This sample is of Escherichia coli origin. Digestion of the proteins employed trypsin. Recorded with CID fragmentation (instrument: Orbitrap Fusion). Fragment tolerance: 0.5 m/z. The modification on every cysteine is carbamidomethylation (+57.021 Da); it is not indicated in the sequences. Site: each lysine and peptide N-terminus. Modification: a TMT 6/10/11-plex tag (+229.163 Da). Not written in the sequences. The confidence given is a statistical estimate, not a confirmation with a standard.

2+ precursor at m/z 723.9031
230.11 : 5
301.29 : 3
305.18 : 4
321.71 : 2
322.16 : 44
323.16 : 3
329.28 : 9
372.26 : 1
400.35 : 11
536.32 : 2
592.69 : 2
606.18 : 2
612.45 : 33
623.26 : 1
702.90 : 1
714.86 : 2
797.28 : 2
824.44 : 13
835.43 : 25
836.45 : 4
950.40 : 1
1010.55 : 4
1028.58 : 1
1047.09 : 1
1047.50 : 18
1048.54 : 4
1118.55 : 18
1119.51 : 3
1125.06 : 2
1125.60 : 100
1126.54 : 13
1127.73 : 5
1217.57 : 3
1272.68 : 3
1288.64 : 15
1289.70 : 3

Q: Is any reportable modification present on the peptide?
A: No.

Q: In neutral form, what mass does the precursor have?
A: (m/z − 1.00728) × 2 = 1445.792 Da.

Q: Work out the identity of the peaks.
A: y2 +FR (322.16), y4 +WD (623.26), y6 +IV (835.43), y8 +PD (1047.50), y9 +A (1118.55), b1 +V (329.28), b2 +A (400.35), b4 +PD (612.45), b6 +IV (824.44), b7 +W (1010.55), b8 +D (1125.60), b9 +F (1272.68), y2-NH3 (305.18), y4-NH3 (606.18), a1 (301.29), a2 (372.26), precursor-H2O²⁺ (714.86), y6 M+1 (836.45), y8 M+1 (1048.54), y9 M+1 (1119.51), b8 M+1 (1126.54)

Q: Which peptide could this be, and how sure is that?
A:
* VAPDIVWDFR | 0.99

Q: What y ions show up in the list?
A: y2, y4, y6, y8 and y9.

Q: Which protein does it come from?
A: Glutamate decarboxylase alpha (gadA, P58228), residues 254 to 263; the same sequence is also encoded elsewhere (other genes: 1).

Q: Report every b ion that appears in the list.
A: b1, b2, b4, b6, b7, b8 and b9.

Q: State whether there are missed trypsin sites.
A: Missed cleavages: none.